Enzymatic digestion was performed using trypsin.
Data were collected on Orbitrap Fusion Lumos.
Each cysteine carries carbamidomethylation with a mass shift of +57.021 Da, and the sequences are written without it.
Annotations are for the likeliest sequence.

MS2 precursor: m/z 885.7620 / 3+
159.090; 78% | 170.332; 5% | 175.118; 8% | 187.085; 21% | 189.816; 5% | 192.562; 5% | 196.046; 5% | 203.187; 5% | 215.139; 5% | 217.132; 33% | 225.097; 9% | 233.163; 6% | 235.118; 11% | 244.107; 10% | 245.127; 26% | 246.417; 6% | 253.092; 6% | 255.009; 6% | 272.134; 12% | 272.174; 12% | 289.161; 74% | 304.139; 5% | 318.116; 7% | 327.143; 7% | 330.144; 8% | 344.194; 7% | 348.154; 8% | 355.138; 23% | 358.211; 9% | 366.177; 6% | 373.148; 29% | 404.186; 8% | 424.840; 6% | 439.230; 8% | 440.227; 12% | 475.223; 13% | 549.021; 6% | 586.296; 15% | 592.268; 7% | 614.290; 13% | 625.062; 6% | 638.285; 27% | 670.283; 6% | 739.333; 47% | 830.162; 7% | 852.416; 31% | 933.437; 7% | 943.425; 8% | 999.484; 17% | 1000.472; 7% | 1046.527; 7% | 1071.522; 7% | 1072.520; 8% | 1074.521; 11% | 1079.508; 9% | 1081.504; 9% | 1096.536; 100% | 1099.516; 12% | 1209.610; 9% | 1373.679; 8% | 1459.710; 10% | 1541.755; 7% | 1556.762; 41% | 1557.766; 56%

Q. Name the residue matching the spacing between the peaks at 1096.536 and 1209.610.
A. gap=113.074; residue=leucine or isoleucine (L/I); residue mass=113.084

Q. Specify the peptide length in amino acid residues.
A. The peptide is 22 residues long.

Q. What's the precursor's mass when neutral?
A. The expression (m/z − 1.00728) × 3 evaluates to 2654.264 Da.

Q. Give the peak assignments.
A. y1 +R 175.118 | y2 +N 289.161 | y3 +D 404.186 | y4 +A 475.223 | y5 +Y 638.285 | y6 +T 739.333 | y7 +L 852.416 | y8 +F 999.484 | y9 +P 1096.536 | y10 +I 1209.610 | y12 +SY 1459.710 | y13 +P 1556.762 | b3 +EGW 373.148 | b9 1099.516 | y2-NH3 272.134 | y9-NH3 1079.508 | b3-H2O 355.138 | b9-H2O 1081.504 | a9 1071.522 | TL internal 215.139 | PF-CO internal 217.132 | DH-CO internal 225.097 | HP internal 235.118 | GW internal 244.107 | PF internal 245.127 | DH internal 253.092 | PSY-H2O internal 330.144 | PSY internal 348.154 | IPF internal 358.211 | LDH internal 366.177 | imm. W 159.090 | a9 13C 1072.520 | y13 13C 1557.766

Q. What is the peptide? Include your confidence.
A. EGWIFTLDHPSYIPFLTYADNR
Match probability: 99%

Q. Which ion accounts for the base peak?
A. At m/z 1096.536 the ion is y9, which denotes the last 9 residues (PFLTYADNR), charge 1+.

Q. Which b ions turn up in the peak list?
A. b3 and b9.

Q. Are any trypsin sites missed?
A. It has none.

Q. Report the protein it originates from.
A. Peptidase family M3 Oligopeptidase A (Fjoh_0429, A5FMU9), residues 211 to 232.